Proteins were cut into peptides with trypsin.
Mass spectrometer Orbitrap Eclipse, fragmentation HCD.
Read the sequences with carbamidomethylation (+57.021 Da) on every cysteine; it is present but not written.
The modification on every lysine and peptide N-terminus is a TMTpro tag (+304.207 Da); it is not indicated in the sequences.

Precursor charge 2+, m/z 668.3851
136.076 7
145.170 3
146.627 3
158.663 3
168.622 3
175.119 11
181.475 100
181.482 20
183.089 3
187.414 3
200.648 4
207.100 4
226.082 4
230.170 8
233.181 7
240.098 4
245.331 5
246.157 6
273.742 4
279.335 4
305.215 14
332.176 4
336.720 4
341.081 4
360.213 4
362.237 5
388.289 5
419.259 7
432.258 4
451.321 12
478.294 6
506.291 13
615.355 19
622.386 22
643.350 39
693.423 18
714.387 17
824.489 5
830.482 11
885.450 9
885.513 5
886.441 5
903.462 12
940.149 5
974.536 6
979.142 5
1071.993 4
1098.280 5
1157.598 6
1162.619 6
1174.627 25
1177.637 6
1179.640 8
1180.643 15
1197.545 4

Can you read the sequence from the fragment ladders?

For precursor m/z 668.3851 and charge 2+: neutral mass 1334.756 Da.

y fragments, read from the C-terminus, starting with one water and one proton (19.018):
y1 451.321: +432.303 = K(+304.21)
y3 622.386: +171.065 = maybe G + N; order not shown
y4 693.423: +71.037 = A
y5 830.482: +137.059 = H
y7 974.536: +144.054 = maybe G + S; order not shown
From: last y ion; to: whole peptide (MH+); difference: 361.23 = G with the terminal +304.21

b ladder, read from the N-terminal end, beginning with a proton (1.007):
b1 362.237: +361.230 = G with the terminal +304.21
b2 419.259: +57.022 = G
b3 506.291: +87.032 = S
b4 643.350: +137.059 = H
b5 714.387: +71.037 = A
b7 885.450: +171.063 = maybe G + N; order not shown
Gap between the last b ion and the whole peptide (MH+, less water): 432.30 = K(+304.21)

Partial sequence: GGSHA[171.063 Da]K.

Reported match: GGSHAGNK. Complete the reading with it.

Gap 171.063 -> GN (171.064)
The whole peptide comes to 1334.755 Da, against 1334.756 measured.

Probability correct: 0.99
Labelled peaks: b4 (643.350) | y3 (622.386) | a4 (615.355) | y4 (693.423) | b5 (714.387) | tag ion (305.215) | b3 (506.291) | y1 (451.321) | y5 (830.482) | b7 (885.450) | b2 (419.259) | a3 (478.294) | y7 (974.536) | b1 (362.237)